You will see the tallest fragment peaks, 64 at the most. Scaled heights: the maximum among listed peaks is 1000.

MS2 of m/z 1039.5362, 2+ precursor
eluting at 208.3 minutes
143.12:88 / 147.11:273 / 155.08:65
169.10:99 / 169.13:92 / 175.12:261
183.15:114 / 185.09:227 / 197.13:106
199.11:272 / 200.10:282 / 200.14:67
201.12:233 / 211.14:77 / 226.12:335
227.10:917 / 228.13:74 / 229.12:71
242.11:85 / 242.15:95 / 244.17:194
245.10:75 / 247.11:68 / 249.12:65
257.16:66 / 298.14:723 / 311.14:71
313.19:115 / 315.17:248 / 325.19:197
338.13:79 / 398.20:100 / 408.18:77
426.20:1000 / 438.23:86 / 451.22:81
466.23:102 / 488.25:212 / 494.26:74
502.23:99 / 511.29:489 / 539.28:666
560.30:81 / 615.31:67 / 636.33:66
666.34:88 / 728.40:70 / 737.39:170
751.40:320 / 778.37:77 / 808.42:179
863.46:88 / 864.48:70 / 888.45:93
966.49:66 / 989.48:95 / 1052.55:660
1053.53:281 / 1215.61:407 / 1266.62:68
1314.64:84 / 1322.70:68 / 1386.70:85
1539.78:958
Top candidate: PEAQLPQVYPFAADLYQK
Confidence: 99%
Chemical formula: C98H144N22O28; Calculated monoisotopic mass: 2077.0520 Da; Mass error: +2.8 ppm; Cleavages seen: 12 of 17; Protein: Ras GTPase-activating-like protein IQGAP1 (IQGAP1, P46940); Species: Homo sapiens
Matched peaks: y1+ 147.11, y3+ 438.23, y5+ 666.34, y6+ 737.39, y7+ 808.42, y9+ 1052.55, y10+ 1215.61, y13+ 1539.78, b2+ 227.10, b3+ 298.14, b4+ 426.20, b5+ 539.28, b6+ 636.33, b8+ 863.46, y2-H2O+ 257.16, b4-H2O+ 408.18, a2+ 199.11, a4+ 398.20, a5+ 511.29, int LP-CO 183.15, int AQ 200.10, int QV-CO 200.14, int DL-CO 201.12, int LP 211.14, int PQ 226.12, int QV 228.13, int DL 229.12, int QL 242.15, int AQL 313.19, int PQV 325.19, int PQVY 488.25, int PFAAD 502.23, int PFAADL 615.31

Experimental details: Organism: Homo sapiens. Fragmented by HCD.